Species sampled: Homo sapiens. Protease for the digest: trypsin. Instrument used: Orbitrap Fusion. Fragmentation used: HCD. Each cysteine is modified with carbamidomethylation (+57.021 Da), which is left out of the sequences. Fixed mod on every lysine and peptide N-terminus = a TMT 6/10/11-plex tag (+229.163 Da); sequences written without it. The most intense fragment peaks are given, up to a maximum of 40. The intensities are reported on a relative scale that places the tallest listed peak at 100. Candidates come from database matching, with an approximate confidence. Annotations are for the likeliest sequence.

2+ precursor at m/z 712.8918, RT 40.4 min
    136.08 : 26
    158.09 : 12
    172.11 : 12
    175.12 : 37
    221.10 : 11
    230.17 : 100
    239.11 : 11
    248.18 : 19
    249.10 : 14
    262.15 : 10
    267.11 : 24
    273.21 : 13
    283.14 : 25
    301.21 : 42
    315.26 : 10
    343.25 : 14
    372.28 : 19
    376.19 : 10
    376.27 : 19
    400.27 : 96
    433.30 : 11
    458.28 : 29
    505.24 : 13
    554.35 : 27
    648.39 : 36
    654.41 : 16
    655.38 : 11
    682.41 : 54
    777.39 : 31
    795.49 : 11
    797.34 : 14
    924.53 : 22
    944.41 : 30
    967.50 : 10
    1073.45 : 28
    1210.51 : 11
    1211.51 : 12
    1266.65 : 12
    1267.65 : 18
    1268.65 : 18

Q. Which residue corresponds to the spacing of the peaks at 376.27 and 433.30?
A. gap=57.03; residue=glycine (G); residue mass=57.02

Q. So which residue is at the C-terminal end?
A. It is lysine (K).

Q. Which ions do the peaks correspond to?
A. 376.27 y1, 433.30 y2, 648.39 y4, 967.50 y7, 343.25 b1, 458.28 b2, 777.39 b5, 315.26 a1, 230.17 cleaved tag

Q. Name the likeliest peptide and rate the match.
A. LDFGN[Deamidated]SQGK
Match confidence: almost certain